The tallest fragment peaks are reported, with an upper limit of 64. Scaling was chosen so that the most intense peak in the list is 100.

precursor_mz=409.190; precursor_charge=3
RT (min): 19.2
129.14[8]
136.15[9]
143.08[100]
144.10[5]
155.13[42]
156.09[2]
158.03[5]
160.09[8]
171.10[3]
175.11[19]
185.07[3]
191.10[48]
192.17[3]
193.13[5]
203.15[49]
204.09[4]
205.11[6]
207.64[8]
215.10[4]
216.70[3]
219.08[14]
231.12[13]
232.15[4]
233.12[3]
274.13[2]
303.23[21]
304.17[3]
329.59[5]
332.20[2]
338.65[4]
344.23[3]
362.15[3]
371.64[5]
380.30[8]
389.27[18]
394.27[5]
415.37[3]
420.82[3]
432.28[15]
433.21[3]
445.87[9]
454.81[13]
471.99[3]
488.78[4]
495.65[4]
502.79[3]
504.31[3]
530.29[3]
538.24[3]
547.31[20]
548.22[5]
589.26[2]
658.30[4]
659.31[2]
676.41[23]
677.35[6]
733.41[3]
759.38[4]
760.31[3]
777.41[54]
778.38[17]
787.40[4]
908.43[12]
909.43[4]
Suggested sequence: SMVMTEDEKR
How sure: near certain
Mods: none
Bonds covered: 8 of 9
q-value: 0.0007
Protein match: ATP-dependent zinc metalloprotease FtsH (ftsH, A0A147IT73)
Order not fixed by the main ion series: S1-M2
Assignments: {"y1": 175.11, "a2": 191.10, "b2": 219.08, "y2": 303.23, "y5++": 338.65, "y6-H2O++ or y9+++": 380.30, "y6++": 389.27, "y3": 432.28, "y3 isotope": 433.21, "y7-H2O++": 445.87, "y7++": 454.81, "y8++": 504.31, "y4-NH3": 530.29, "y4": 547.31, "y4 isotope": 548.22, "y5-H2O": 658.30, "y5": 676.41, "y5 isotope": 677.35, "y6-H2O": 759.38, "y6": 777.41, "y6 isotope": 778.38, "y7": 908.43, "y7 isotope": 909.43}

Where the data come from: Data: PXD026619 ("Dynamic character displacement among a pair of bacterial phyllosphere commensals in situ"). Organisms in this study: Rhizobium sp. Leaf68 and Sphingomonas sp. Leaf257. Digestion was done with trypsin. Instrument: Orbitrap Fusion (fragmentation by HCD). The fragment scans are low resolution (about ±0.5 m/z).